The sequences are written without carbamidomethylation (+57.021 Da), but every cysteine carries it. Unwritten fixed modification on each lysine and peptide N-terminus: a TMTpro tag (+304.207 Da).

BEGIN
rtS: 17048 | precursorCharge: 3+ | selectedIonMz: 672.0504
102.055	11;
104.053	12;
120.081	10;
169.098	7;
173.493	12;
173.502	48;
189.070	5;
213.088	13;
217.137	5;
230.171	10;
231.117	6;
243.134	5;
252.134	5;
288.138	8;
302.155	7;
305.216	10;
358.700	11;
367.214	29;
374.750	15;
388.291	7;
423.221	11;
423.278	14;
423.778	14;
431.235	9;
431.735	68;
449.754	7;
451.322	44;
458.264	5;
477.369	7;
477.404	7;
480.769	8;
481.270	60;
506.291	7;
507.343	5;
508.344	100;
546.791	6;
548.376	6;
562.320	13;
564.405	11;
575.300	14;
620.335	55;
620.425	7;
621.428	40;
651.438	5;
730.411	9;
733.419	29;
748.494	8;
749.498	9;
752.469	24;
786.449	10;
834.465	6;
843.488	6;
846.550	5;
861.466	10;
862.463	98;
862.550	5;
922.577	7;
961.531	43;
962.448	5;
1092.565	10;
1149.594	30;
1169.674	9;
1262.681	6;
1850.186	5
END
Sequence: SGGNLEVMGLMLGK (99%)
PTMs: only the fixed ones | Chemical formula: C75[13C]14H154N18[15N]4O25S2 | Calculated monoisotopic mass: 2013.1248 Da | Bond coverage: 11 of 13 | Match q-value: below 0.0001 | Organism: Mus musculus | Precursor neutral mass: 2013.129 Da | Order not fixed by the main ion series: S1-G3
Fragment matches:
y1 451.322
y2 508.344
y3 621.428
y4 752.469
y6 922.577
b3 506.291
b4 620.335
b5 733.419
b6 862.463
b7 961.531
b8 1092.565
b9 1149.594
b10 1262.681
a6 834.465
MG internal 189.070
VM internal 231.117
LE internal 243.134
VMG internal 288.138
MGL internal 302.155
E immonium 102.055
M immonium 104.053
intact tag 305.216

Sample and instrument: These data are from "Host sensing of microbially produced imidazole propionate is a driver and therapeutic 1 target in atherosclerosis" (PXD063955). The specimen is from Mus musculus. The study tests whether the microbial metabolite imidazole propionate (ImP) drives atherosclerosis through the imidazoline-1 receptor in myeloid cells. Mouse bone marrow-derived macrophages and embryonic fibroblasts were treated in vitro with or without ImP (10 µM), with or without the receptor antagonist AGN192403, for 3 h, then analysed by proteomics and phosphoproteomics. The enzyme used for digestion was trypsin. Measured on Orbitrap Fusion (HCD).